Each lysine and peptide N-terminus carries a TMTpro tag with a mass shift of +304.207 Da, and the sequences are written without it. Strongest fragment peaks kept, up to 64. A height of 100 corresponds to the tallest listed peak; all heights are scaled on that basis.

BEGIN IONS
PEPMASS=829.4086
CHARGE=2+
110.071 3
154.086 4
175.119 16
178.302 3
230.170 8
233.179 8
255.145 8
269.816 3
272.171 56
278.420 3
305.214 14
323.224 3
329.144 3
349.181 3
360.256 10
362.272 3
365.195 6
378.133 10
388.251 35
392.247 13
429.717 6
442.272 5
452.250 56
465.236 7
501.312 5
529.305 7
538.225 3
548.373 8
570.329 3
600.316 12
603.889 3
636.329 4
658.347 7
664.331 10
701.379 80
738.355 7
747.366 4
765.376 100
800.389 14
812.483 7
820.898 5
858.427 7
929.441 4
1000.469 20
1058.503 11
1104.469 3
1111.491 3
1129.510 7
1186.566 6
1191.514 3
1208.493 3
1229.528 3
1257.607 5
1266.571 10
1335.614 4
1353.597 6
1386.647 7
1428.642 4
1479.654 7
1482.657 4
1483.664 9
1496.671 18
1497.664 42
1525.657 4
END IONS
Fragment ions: 110.071 [immonium H], 175.119 [y1+], 255.145 [y2-NH3+], 272.171 [y2+], 305.214 [whole tag], 329.144 [int. AEQ], 392.247 [b1+], 465.236 [b6++], 501.312 [a2+], 529.305 [b2+], 658.347 [b3+], 800.389 [y7+], 820.898 [precursor-NH3++], 858.427 [b5+], 929.441 [y8+], 1000.469 [y9+], 1058.503 [b7+], 1111.491 [y10-H2O+], 1129.510 [y10+], 1186.566 [b8+], 1257.607 [b9+], 1266.571 [y11+], 1386.647 [b10+]
Match: SHEAEAEQAEPR (confident, 99%)
Calculated mass: 1656.8028 Da | Precursor error: -0.1 ppm | Matched intensity: 32% | Protein's organism: Mus musculus | Neutral mass: 1656.803 Da | Residues the ladder does not order: none

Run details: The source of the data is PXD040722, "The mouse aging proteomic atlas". The biological source of the sample is Mus musculus. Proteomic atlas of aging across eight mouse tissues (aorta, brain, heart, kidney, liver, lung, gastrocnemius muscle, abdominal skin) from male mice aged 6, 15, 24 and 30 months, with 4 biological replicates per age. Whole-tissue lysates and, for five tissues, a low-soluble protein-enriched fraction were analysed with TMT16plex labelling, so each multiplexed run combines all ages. Proteins were subjected to digestion with trypsin. Data were collected on Orbitrap Fusion Lumos.